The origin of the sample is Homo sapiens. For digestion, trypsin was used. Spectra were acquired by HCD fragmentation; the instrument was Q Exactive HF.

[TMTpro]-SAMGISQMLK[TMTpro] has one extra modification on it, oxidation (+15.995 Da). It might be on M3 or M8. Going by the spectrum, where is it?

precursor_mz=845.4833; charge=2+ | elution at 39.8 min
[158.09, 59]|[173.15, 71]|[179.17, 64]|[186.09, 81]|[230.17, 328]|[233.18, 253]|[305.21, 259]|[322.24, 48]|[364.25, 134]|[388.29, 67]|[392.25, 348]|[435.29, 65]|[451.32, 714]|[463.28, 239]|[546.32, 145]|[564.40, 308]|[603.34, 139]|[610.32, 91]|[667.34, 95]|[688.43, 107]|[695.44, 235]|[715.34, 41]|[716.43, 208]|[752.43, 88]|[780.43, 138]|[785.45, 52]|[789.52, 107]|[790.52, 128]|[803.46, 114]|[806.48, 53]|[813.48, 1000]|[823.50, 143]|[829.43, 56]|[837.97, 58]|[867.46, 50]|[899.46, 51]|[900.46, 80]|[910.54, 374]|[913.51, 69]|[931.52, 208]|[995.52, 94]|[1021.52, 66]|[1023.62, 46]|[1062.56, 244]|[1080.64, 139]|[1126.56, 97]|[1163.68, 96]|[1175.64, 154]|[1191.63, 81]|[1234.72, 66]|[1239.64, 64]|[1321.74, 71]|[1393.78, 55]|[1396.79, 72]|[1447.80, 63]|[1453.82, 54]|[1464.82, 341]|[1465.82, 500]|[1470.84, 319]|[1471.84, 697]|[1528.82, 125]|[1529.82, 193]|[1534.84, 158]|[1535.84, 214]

It is on M3, making the peptide [TMTpro]-SAM[Oxidation]GISQMLK[TMTpro]. y3 at 695.44, y4 at 823.50 and y5 at 910.54: consistent with M3, not with M8.

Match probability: 99%
Fragment ions: 451.32 (y1) | 564.40 (y2) | 695.44 (y3) | 823.50 (y4) | 910.54 (y5) | 1023.62 (y6) | 1080.64 (y7) | 392.25 (b1) | 463.28 (b2) | 610.32 (b3) | 667.34 (b4) | 780.43 (b5) | 867.46 (b6) | 995.52 (b7) | 1126.56 (b8) | 1239.64 (b9) | 806.48 (y4-NH3) | 1163.68 (y8-CH4SO) | 1234.72 (y9-CH4SO) | 546.32 (b3-CH4SO) | 603.34 (b4-CH4SO) | 716.43 (b5-CH4SO) | 803.46 (b6-CH4SO) | 931.52 (b7-CH4SO) | 1062.56 (b8-CH4SO) | 1175.64 (b9-CH4SO) | 364.25 (a1) | 435.29 (a2) | 752.43 (a5) | 813.48 (precursor-CH4SO^2+) | 305.21 (tag ion)